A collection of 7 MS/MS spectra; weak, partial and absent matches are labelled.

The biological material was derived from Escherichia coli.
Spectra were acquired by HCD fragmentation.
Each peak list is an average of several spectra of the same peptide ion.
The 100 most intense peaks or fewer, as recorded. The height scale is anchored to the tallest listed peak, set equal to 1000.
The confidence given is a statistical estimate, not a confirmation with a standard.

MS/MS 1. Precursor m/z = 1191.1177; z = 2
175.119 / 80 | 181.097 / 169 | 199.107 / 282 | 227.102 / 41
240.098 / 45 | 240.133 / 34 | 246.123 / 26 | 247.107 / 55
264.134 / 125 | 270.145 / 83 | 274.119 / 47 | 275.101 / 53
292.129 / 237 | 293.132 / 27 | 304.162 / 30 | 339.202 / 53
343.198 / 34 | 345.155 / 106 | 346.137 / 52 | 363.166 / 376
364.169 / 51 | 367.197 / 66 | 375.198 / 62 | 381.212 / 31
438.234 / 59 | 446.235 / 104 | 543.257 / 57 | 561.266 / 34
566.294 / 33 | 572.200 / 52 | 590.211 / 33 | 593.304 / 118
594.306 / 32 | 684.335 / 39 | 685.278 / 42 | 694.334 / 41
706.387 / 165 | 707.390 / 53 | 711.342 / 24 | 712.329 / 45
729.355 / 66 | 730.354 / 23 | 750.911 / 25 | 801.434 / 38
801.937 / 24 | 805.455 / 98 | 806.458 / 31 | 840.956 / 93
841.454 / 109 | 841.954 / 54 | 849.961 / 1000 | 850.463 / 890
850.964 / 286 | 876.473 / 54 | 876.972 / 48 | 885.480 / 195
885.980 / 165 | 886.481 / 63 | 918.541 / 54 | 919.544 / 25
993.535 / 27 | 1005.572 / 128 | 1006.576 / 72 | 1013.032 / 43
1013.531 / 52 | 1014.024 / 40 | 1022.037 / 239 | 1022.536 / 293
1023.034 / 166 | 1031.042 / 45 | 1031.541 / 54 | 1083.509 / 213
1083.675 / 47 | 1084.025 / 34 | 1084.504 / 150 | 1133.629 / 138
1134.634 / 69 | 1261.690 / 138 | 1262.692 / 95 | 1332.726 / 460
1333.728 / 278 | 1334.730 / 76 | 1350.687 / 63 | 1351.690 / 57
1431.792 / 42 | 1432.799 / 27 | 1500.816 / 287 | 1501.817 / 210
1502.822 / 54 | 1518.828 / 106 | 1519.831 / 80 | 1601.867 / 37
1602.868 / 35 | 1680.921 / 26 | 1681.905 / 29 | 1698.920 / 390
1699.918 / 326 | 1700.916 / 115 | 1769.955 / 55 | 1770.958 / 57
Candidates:
#1 QKQYAPM(ox)SVAQQSLVLFAAER (99%)
Modified residues: oxidation on M7 | Protein match: ATP synthase subunit alpha (atpA, P0ABB0) | Order not fixed by the main ion series: Q1-M7
Interpreted peaks: y12 at 1332.726, y16-CH4SO at 1698.920, internal QYA at 363.166, y16-CH4SO isotope at 1699.918, y14-H2O at 1500.816, y12 isotope at 1333.728, y14-H2O isotope at 1501.817, y6 at 706.387, y11 at 1261.690, y10 at 1133.629, y9 at 1005.572, y5 at 593.304, y16-CH4SO 2nd isotope at 1700.916, y14 at 1518.828, y4 at 446.235, y7 at 805.455, y11 isotope at 1262.692, y1 at 175.119, y14 isotope at 1519.831, y12 2nd isotope at 1334.730, y9 isotope at 1006.576, y10 isotope at 1134.634, y3 at 375.198, y17-CH4SO isotope at 1770.958, y17-CH4SO at 1769.955, y14-H2O 2nd isotope at 1502.822, y8 at 918.541, y6 isotope at 707.390, internal QYA isotope at 364.169, y13 at 1431.792, y15-CH4SO at 1601.867, y15-CH4SO isotope at 1602.868, b2-NH3 at 240.133, y5 isotope at 594.306, y7 isotope at 806.458, y2 at 304.162, y13 isotope at 1432.799, y8 isotope at 919.544, y14-H2O 2+ at 750.911

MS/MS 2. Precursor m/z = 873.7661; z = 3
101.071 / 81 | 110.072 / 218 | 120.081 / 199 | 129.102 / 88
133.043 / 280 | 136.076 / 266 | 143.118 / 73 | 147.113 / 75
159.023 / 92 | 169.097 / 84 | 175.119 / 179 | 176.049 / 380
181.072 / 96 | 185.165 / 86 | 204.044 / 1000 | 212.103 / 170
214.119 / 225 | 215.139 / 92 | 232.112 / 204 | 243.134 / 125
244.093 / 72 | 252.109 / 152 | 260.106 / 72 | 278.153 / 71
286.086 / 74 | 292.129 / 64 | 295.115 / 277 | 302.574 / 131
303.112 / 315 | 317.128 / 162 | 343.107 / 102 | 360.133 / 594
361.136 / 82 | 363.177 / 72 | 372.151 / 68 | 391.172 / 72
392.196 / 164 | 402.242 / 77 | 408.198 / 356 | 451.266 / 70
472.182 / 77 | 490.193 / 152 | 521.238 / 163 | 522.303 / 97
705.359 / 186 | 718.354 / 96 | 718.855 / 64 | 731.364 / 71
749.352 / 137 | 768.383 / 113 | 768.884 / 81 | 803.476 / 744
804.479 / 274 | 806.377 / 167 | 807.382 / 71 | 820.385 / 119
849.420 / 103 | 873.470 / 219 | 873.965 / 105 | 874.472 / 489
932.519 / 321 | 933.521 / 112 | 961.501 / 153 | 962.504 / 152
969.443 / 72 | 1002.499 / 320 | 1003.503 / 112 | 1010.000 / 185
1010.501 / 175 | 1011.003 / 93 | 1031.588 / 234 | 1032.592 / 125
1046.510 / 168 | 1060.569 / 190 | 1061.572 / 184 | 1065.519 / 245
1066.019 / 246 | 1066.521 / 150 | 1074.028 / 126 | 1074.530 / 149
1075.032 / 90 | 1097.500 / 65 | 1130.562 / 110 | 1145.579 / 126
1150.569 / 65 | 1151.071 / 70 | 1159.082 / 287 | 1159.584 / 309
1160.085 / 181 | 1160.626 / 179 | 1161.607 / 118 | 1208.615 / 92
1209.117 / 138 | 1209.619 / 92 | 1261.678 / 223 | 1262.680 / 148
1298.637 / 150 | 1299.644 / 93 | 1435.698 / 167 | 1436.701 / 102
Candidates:
#1 (carb)-HNIPTAEYQNFTEVEPALAYLR (99%)
Modified residues: carbamylation on the N-terminus | Order not fixed by the main ion series: P4-E7, N10-F11, P16-L18, Y20-L21
Interpreted peaks: y7 at 803.476, b3 at 408.198, y8 at 932.519, b2 at 295.115, y7 isotope at 804.479, imm Y at 136.076, y9 at 1031.588, y11 at 1261.678, imm H at 110.072, imm F at 120.081, y1 at 175.119, y10 at 1160.626, b7 at 806.377, y11 isotope at 1262.680, y9 isotope at 1032.592, y8 isotope at 933.521, y4 at 522.303, b1 at 181.072, imm Q at 101.071, y7 2+ at 402.242, b3-NH3 at 391.172, b8 at 969.443, b7 isotope at 807.382, y3 at 451.266, b9 at 1097.500

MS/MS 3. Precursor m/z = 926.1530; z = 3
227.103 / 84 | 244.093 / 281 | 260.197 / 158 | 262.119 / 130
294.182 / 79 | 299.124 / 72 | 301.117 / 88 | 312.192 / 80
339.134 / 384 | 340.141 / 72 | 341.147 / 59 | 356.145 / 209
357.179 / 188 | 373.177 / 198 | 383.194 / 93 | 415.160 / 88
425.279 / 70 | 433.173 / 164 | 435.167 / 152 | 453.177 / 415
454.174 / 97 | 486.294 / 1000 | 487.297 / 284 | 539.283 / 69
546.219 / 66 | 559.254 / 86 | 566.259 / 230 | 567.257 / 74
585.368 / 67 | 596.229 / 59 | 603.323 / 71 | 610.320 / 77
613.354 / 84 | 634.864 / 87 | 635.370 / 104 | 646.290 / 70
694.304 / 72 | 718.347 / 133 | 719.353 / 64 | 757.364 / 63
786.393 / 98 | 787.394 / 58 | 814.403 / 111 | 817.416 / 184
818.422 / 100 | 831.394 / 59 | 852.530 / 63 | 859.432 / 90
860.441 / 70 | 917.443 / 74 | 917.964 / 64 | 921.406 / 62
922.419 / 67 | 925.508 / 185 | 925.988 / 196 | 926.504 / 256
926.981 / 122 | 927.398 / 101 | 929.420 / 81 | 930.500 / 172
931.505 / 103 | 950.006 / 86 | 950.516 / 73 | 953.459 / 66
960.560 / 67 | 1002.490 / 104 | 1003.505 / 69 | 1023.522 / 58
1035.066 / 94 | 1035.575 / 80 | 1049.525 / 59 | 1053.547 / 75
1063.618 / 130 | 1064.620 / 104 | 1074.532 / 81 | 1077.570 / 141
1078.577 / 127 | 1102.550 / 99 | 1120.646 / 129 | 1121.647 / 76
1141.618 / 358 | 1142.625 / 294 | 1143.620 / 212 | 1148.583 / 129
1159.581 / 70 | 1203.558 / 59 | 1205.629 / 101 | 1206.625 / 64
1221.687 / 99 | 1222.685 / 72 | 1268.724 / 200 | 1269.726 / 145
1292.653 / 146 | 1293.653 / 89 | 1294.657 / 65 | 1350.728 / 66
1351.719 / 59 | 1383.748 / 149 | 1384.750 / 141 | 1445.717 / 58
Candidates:
#1 (fo)-YFNLPTILTTSFETGPNGPLVPELK (99%)
Modified residues: formylation on the N-terminus | Protein match: Probable hydrolase YcaC (ycaC, P21367) | Order not fixed by the main ion series: Y1-F2, P5-F12, P16-N17, G18-L20, P22-E23, L24-K25
Interpreted peaks: y4 at 486.294, b3 at 453.177, b2 at 339.134, y4 isotope at 487.297, b4 at 566.259, y2 at 260.197, b3-H2O at 435.167, y10 at 1063.618, y11 at 1120.646, y10 isotope at 1064.620, y12 at 1221.687, b3 isotope at 454.174, b7-H2O at 859.432, internal LPT at 312.192, internal LPT-H2O at 294.182, y11 isotope at 1121.647, b4 isotope at 567.257, y12 isotope at 1222.685, b2 isotope at 340.141, internal LPTI at 425.279, b7-H2O isotope at 860.441, b5-NH3 at 646.290, y5 at 585.368, y13 at 1350.728, y8 at 852.530, y13 isotope at 1351.719

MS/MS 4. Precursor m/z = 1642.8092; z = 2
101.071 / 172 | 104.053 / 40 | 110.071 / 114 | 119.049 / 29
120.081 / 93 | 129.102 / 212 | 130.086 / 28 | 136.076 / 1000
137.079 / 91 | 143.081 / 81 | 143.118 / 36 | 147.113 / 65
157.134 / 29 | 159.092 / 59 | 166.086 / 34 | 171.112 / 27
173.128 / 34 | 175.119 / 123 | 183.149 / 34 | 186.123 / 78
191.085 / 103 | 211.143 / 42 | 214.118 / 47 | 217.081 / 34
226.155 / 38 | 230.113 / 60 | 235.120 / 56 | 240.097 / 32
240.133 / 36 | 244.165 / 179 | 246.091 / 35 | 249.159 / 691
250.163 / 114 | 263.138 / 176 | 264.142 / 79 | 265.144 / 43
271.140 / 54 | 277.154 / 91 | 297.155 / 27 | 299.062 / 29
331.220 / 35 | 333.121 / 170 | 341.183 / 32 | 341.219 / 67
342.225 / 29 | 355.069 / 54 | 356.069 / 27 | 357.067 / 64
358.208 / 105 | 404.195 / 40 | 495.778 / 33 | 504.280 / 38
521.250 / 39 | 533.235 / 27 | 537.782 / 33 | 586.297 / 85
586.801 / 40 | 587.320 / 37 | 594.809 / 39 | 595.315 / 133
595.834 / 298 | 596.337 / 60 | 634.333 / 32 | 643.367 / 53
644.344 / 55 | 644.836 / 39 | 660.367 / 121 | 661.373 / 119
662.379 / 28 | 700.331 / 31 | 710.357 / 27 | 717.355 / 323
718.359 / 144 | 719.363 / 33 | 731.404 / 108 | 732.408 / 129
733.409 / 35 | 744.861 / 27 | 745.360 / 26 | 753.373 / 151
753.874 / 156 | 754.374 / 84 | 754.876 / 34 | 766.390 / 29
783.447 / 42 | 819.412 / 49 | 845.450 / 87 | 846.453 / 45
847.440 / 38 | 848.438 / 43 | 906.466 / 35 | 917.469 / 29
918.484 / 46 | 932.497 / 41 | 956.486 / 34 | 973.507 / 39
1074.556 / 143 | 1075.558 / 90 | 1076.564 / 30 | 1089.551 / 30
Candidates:
#1 NIELM(ox)ASPSIM(ox)QRYISMNVTQKPFDNPK (45%)
#2 NIELM(ox)ASPSIMQRYISM(ox)NVTQKPFDNPK (35%)
#3 NIELMASPSIM(ox)QRYISM(ox)NVTQKPFDNPK (5%)
Same sequence; the site is what is uncertain.
Protein match: Glutathione-binding protein GsiB (gsiB, P75797)
Interpreted peaks under the best match: imm Y at 136.076, y6 at 717.355, y1-H2O at 129.102, y2 at 244.165, imm Q at 101.071, internal SMN at 333.121, y6 isotope at 718.359, y9 at 1074.556, y3 at 358.208, imm F at 120.081, imm Y isotope at 137.079, y9 isotope at 1075.558, y7 at 845.450, y1 at 147.113, y7 isotope at 846.453, imm M at 104.053, y8 at 973.507, y2-H2O at 226.155, y8-NH3 at 956.486, y6 2nd isotope at 719.363, y3-NH3 at 341.183, y6-NH3 at 700.331, y9 2nd isotope at 1076.564, y1-NH3 at 130.086

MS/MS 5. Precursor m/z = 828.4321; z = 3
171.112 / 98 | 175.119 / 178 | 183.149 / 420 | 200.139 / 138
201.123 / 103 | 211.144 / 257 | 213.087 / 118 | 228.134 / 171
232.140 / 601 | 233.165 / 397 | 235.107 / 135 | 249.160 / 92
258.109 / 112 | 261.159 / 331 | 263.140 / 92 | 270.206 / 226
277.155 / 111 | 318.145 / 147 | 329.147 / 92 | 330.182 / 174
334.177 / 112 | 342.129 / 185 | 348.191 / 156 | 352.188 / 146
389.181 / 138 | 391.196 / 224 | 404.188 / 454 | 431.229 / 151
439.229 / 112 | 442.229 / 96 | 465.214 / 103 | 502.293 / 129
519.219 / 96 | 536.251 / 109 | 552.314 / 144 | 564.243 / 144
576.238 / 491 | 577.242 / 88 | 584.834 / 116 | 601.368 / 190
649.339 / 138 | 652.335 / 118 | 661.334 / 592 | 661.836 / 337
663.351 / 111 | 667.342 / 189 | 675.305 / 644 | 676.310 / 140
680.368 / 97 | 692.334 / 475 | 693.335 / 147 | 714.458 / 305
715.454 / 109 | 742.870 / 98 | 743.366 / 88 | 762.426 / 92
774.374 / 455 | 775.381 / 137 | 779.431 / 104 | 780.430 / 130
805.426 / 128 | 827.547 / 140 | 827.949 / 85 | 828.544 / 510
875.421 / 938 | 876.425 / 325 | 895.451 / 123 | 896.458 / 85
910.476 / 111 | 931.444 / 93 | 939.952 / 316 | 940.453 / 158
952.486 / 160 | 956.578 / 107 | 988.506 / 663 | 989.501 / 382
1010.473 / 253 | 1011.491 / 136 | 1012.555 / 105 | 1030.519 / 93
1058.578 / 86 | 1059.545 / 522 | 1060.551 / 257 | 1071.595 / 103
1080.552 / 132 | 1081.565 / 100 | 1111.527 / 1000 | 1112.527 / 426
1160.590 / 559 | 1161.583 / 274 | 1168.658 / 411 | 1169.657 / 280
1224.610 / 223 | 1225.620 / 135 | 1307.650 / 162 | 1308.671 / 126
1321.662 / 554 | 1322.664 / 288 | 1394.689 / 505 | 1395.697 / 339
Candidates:
#1 LNIGNPAPFGF(deam)DAPDEILVDVIR (99%)
Modified residues: deamidation on F11 | Protein match: Glutamate-pyruvate aminotransferase AlaA (alaA, P0A959) | Order not fixed by the main ion series: L1-N2, I3-A7, P8-A13, E16-I17, D20-I22
Interpreted peaks: b14-H2O at 1394.689, y10 at 1168.658, b14-H2O isotope at 1395.697, y6 at 714.458, y10 isotope at 1169.657, y5 at 601.368, internal PDE at 342.129, y1 at 175.119, b2 at 228.134, a2 at 200.139, y4 at 502.293, y10 2+ at 584.834, b7-NH3 at 663.351, y6 isotope at 715.454, y8 at 956.578, y9 at 1071.595, b7 at 680.368

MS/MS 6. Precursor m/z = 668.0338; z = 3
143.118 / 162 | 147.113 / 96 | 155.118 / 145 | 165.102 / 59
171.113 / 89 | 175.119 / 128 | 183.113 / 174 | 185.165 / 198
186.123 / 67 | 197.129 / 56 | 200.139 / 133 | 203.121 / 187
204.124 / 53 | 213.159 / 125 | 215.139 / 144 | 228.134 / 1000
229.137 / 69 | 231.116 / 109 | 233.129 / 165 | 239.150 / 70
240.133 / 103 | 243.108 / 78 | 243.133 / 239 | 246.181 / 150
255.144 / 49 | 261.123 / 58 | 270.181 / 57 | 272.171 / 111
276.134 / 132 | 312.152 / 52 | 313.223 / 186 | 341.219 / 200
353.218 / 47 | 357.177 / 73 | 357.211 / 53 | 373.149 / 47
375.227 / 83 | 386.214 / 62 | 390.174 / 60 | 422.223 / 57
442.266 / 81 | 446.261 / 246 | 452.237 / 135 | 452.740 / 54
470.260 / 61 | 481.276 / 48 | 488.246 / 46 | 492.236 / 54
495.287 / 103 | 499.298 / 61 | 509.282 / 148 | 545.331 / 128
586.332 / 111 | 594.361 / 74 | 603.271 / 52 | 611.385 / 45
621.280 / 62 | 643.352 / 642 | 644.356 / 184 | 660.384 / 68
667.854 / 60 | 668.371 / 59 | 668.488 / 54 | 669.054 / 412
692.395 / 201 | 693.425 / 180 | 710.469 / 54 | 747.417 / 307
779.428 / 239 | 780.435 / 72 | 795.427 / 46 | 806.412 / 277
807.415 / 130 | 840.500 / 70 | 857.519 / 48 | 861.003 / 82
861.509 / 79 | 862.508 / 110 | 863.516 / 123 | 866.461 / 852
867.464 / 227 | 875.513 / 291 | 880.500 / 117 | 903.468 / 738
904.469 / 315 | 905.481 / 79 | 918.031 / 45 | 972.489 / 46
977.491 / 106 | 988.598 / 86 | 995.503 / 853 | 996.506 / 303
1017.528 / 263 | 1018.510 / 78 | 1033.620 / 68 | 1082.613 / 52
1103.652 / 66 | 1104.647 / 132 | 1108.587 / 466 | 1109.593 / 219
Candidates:
#1 QKIQIVFQNPYGSLNPR (99%)
Modified residues: none | Protein match: Dipeptide transport ATP-binding protein DppF (dppF, P37313) | Order not fixed by the main ion series: Q1-I5, V6-F7, Q8-N9
Interpreted peaks: y8 at 903.468, y6 at 643.352, y8 isotope at 904.469, y7 at 806.412, internal QIV at 341.219, y6 isotope at 644.356, b6-NH3 at 693.425, y8 2+ at 452.237, y7 isotope at 807.415, y1 at 175.119, y5 at 586.332, y2 at 272.171, b2-NH3 at 240.133, y8 2nd isotope at 905.481, b5-NH3 at 594.361, b7-NH3 at 840.500, b2-H2O at 239.150, y3 at 386.214, y4 at 499.298, internal FQN at 390.174, y8 2+ isotope at 452.740, y2-NH3 at 255.144, b4-NH3 at 481.276, b7 at 857.519, b3-NH3 at 353.218, b5 at 611.385

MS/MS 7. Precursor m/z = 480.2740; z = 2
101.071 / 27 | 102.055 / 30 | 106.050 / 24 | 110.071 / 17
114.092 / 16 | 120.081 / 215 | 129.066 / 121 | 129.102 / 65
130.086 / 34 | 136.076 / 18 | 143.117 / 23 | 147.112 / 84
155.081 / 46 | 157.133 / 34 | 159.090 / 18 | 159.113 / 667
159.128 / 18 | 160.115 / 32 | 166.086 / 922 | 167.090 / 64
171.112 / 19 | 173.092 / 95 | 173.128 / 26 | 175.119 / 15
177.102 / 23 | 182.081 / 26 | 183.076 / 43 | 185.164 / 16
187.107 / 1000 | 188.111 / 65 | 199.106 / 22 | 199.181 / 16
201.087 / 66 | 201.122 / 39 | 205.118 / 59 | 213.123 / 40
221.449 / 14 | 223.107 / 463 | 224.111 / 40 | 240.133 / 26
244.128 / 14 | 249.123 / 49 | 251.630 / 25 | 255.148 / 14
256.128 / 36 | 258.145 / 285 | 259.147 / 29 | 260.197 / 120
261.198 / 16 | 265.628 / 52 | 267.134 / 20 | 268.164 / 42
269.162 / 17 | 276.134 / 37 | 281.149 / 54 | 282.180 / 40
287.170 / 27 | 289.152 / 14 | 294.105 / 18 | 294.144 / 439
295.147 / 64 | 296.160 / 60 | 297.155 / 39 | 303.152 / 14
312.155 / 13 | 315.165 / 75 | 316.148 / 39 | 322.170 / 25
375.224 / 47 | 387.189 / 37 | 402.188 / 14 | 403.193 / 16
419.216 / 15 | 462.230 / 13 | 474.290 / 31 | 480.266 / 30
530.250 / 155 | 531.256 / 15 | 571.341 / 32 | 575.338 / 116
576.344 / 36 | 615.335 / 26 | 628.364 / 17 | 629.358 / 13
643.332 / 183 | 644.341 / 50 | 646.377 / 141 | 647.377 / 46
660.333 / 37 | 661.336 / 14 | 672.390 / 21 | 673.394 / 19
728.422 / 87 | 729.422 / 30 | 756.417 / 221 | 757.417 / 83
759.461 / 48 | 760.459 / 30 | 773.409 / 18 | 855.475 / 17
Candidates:
#1 EALATVDIK (90%)
Modified residues: none | Order not fixed by the main ion series: E1-A2
Interpreted peaks: y6 at 646.377, y2 at 260.197, y5 at 575.338, a2 at 173.092, y1 at 147.112, b2 at 201.087, y1-H2O at 129.102, b3-H2O at 296.160, y7 at 759.461, y3 at 375.224, y6 isotope at 647.377, b2-H2O at 183.076, y5 isotope at 576.344, y1-NH3 at 130.086, y4 at 474.290, a1 at 102.055, y7 isotope at 760.459, y6-H2O at 628.364, y2 isotope at 261.198, y6-H2O isotope at 629.358